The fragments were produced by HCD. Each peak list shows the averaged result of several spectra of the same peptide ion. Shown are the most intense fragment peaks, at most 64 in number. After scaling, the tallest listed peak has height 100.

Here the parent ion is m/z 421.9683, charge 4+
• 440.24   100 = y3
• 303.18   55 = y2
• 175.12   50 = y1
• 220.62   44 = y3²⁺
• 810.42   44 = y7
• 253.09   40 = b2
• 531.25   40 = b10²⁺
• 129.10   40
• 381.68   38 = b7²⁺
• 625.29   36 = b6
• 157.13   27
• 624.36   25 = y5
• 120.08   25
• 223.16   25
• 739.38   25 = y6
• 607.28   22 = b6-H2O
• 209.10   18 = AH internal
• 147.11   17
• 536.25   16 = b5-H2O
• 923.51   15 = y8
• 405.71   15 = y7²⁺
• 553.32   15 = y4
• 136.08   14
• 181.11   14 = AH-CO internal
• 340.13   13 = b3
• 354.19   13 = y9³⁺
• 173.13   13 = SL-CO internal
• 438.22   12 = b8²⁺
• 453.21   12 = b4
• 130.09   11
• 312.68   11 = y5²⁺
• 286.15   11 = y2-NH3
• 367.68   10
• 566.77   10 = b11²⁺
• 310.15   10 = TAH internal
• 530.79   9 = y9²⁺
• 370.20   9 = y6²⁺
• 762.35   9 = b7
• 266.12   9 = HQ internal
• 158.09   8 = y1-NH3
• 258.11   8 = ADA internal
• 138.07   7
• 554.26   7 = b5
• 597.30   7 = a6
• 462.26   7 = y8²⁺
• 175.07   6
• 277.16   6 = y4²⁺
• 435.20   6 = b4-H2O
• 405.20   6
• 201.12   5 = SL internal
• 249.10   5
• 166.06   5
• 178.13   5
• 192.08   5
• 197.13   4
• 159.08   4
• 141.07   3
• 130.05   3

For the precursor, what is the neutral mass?
It is 1683.844 Da, since (m/z − 1.00728) × 4 gives that value.

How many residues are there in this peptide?
15 residues.

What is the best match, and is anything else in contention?
* HDSLTAHIADAIHQR, 0.99

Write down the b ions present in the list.
b2, b3, b4, b5, b6, b7, b8, b10 and b11.

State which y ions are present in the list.
y1, y2, y3, y4, y5, y6, y7, y8 and y9.